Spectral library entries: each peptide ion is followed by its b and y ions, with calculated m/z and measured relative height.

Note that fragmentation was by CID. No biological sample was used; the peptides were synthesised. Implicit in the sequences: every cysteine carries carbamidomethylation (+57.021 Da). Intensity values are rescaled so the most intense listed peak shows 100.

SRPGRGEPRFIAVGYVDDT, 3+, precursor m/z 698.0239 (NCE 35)
(235.092,5) [y2]
(244.140,7) [b2]
(277.662,9) [b5++]
(306.172,7) [b6++]
(341.193,4) [b3]
(350.119,1) [y3]
(370.694,100) [b7++]
(398.215,2) [b4]
(419.220,1) [b8++]
(449.188,3) [y4]
(497.270,16) [b9++]
(554.316,5) [b5]
(570.805,2) [b10++]
(611.337,6) [b6]
(612.251,5) [y5]
(627.347,21) [b11++]
(628.320,7) [y11++]
(662.865,29) [b12++]
(669.273,14) [y6]
(676.846,11) [y12++]
(712.399,10) [b13++]
(740.380,4) [b7]
(740.910,31) [b14++]
(741.367,31) [y13++]
(768.341,6) [y7]
(822.442,58) [b15++]
(837.433,5) [b8]
(839.378,5) [y8]
(847.928,3) [y15++]
(871.976,41) [b16++]
(876.439,5) [y16++]
(924.966,73) [y17++]
(929.490,43) [b17++]
(952.462,3) [y9]
(987.003,20) [b18++]
(993.534,1) [b9]
(1099.531,1) [y10]
(1140.602,1) [b10]
(1253.686,1) [b11]
(1255.632,1) [y11]
(1352.684,31) [y12]
(1481.727,1) [y13]
(1538.749,2) [y14]

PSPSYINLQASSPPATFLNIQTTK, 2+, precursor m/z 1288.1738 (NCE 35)
(369.177,1) [b4]
(477.267,2) [y4]
(532.240,2) [b5]
(590.351,2) [y5]
(645.324,6) [b6]
(665.872,1) [y12++]
(704.394,4) [y6]
(709.388,1) [y13++]
(759.367,4) [b7]
(788.422,1) [y15++]
(817.478,6) [y7]
(852.452,1) [y16++]
(872.451,8) [b8]
(908.994,1) [y17++]
(964.546,7) [y8]
(1000.510,8) [b9]
(1022.557,1) [y19++]
(1065.594,7) [y9]
(1071.547,8) [b10]
(1104.089,1) [y20++]
(1136.631,2) [y10]
(1158.579,8) [b11]
(1196.131,24) [y22++]
(1233.684,6) [y11]
(1239.647,2) [y23++]
(1245.611,22) [b12]
(1330.737,100) [y12]
(1342.664,1) [b13]
(1417.769,24) [y13]
(1439.717,1) [b14]
(1504.801,26) [y14]
(1510.754,3) [b15]
(1575.838,25) [y15]
(1611.801,3) [b16]
(1703.896,12) [y16]
(1758.870,1) [b17]
(1816.980,5) [y17]
(1871.954,2) [b18]
(1931.023,10) [y18]
(1985.997,1) [b19]

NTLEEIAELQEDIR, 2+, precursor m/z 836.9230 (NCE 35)
(288.203,22) [y2]
(329.182,4) [b3]
(403.230,16) [y3]
(458.225,8) [b4]
(487.251,1) [y8++]
(532.273,54) [y4]
(587.267,16) [b5]
(608.314,1) [y10++]
(660.331,93) [y5]
(700.351,33) [b6]
(729.378,11) [y12++]
(771.388,28) [b7]
(773.415,69) [y6]
(779.902,4) [y13++]
(900.431,34) [b8]
(902.458,92) [y7]
(973.495,100) [y8]
(1013.515,63) [b9]
(1086.579,32) [y9]
(1141.573,24) [b10]
(1215.622,23) [y10]
(1270.616,18) [b11]
(1344.664,16) [y11]
(1385.643,10) [b12]
(1457.748,4) [y12]
(1498.727,20) [b13]

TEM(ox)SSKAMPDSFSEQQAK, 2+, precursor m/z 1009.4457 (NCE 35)
(346.208,1) [y3]
(378.133,3) [b3]
(465.165,1) [b4]
(474.267,3) [y4]
(490.215,2) [b9++]
(520.238,1) [y9++]
(552.197,4) [b5]
(591.244,1) [b11++]
(603.310,3) [y5]
(634.285,3) [y11++]
(680.292,7) [b6]
(690.342,9) [y6]
(708.294,2) [b13++]
(751.329,9) [b7]
(777.367,1) [y14++]
(820.883,4) [y15++]
(837.410,19) [y7]
(882.370,36) [b8]
(894.401,15) [y16++]
(900.874,7) [b16++]
(924.442,40) [y8]
(936.393,5) [b17++]
(958.922,4) [y17++]
(979.422,20) [b9]
(1039.469,3) [y9]
(1094.449,22) [b10]
(1136.522,100) [y10]
(1181.481,4) [b11]
(1267.562,35) [y11]
(1328.550,3) [b12]
(1338.599,30) [y12]
(1415.582,1) [b13]
(1466.694,7) [y13]
(1544.624,4) [b14]
(1553.726,2) [y14]
(1672.683,2) [b15]
(1800.741,1) [b16]